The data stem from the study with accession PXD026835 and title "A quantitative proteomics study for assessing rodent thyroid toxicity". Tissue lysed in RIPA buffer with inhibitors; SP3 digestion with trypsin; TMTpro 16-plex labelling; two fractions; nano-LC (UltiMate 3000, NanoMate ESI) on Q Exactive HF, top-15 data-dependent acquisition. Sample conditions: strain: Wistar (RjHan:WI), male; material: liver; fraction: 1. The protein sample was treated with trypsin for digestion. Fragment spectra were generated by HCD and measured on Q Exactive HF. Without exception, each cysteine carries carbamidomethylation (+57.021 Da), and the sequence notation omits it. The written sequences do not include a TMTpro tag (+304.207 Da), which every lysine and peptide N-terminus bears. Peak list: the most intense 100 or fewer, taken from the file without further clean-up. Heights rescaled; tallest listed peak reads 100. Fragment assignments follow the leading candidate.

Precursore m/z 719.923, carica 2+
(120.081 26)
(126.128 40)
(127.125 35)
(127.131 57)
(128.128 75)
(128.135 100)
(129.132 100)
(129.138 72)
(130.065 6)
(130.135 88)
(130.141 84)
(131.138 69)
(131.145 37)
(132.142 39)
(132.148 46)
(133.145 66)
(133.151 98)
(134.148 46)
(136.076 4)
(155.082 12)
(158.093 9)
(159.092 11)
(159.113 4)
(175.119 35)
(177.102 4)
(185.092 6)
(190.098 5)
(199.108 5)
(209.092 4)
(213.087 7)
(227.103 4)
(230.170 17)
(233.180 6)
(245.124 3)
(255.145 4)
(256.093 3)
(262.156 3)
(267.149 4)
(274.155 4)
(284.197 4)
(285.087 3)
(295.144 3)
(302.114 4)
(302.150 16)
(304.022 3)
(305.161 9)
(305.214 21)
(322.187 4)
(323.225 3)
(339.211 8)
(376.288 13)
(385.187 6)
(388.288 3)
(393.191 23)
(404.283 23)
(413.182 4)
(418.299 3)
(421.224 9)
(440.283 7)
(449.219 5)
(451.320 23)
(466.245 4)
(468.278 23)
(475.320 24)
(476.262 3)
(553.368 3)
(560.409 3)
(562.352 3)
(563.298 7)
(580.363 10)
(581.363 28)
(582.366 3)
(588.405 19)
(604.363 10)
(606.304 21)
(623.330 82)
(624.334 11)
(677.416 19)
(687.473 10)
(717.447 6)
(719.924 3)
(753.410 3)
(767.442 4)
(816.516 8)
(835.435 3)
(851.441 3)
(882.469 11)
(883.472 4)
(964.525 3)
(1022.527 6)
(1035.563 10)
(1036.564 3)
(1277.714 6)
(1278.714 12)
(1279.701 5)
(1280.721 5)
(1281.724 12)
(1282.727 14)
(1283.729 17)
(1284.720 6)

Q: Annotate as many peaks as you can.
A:
175.119 → y1
322.187 → y2
623.330 → y5
851.441 → y7
964.525 → y8
1035.563 → y9
404.283 → b1
475.320 → b2
588.405 → b3
687.473 → b4
816.516 → b5
158.093 → y1-NH3
305.161 → y2-NH3
606.304 → y5-NH3
376.288 → a1
560.409 → a3
719.924 → precursor++
284.197 → AIV internal
302.150 → PGF internal
449.219 → PGFF internal
120.081 → F immonium
305.214 → whole tag
126.128 → tag reporter
127.125 → tag reporter
127.131 → tag reporter
128.128 → tag reporter
128.135 → tag reporter
129.132 → tag reporter
129.138 → tag reporter
130.135 → tag reporter
130.141 → tag reporter
131.138 → tag reporter
131.145 → tag reporter
132.142 → tag reporter
132.148 → tag reporter
133.145 → tag reporter
133.151 → tag reporter
134.148 → tag reporter
624.334 → y5 iso1
1036.564 → y9 iso1

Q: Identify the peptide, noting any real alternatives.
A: VAIVEPGFFR
ID confidence: 99%
Runners-up: n/a

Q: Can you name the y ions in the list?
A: y1, y2, y5, y7, y8 and y9.

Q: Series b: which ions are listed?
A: b1, b2, b3, b4 and b5.

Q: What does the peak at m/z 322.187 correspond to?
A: It is y2 at m/z 322.187: the last 2 residues (FR), charge 1+.

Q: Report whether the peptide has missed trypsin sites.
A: Missed sites: 0.